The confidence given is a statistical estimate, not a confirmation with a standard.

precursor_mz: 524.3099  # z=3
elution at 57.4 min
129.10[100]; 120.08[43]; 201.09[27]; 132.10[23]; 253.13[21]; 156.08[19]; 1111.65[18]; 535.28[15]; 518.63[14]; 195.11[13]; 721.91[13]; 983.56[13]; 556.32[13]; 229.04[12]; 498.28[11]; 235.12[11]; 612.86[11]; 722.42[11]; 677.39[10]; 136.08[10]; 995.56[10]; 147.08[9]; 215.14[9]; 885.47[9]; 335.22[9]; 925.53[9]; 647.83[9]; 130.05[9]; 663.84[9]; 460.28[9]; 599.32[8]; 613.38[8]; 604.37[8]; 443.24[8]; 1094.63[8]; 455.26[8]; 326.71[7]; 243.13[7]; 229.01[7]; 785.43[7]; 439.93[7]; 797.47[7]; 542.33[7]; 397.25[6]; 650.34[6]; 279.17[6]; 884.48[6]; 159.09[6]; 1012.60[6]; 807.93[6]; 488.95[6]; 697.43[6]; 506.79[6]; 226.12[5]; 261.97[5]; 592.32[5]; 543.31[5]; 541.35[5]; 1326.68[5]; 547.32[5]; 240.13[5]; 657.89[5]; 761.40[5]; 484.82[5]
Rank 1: unidentified

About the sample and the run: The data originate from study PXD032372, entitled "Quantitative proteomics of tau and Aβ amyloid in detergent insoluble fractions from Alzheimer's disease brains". Sample organism: Homo sapiens. Conditions of this sample: material: frontal cortex; clinical group: Alzheimer's disease. Enzyme: Lys-N. How were the spectra acquired? On Orbitrap Eclipse, using HCD.